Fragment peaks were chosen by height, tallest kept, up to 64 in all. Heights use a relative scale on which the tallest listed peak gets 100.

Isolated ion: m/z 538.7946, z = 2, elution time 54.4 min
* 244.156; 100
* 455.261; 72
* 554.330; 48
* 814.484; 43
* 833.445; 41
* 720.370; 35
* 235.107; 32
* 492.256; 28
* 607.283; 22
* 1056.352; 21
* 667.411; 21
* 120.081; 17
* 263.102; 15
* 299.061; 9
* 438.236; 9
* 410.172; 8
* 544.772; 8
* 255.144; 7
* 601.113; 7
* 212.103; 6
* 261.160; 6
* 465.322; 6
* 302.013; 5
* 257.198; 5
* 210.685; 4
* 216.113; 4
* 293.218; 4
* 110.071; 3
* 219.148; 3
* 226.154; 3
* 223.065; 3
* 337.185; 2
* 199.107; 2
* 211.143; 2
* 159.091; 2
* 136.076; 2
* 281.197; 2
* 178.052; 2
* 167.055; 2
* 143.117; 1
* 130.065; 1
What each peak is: 455.261 y4 | 554.330 y5 +V | 667.411 y6 +I | 814.484 y7 +F | 263.102 b2 +DF | 410.172 b3 +F | 226.154 y2-H2O | 438.236 y4-NH3 | 235.107 a2 | 212.103 internal PN | 261.160 internal FI | 120.081 immonium F
Assignment: DFFIVPNPK (prob. 99%)
Precursor mass error: +4.1 ppm
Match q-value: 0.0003
From protein: Uncharacterized protein (CHLRE_12g490500v5, A8ILP2)
Organism: Chlamydomonas reinhardtii

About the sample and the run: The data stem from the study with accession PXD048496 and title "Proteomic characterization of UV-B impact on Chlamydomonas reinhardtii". Derived from Chlamydomonas reinhardtii. The sample: material: cells, membrane-enriched pellet; treatment: UV-B; time: 16 h; medium: High Salt Medium. Digestion enzyme: trypsin. Measured on Q Exactive HF.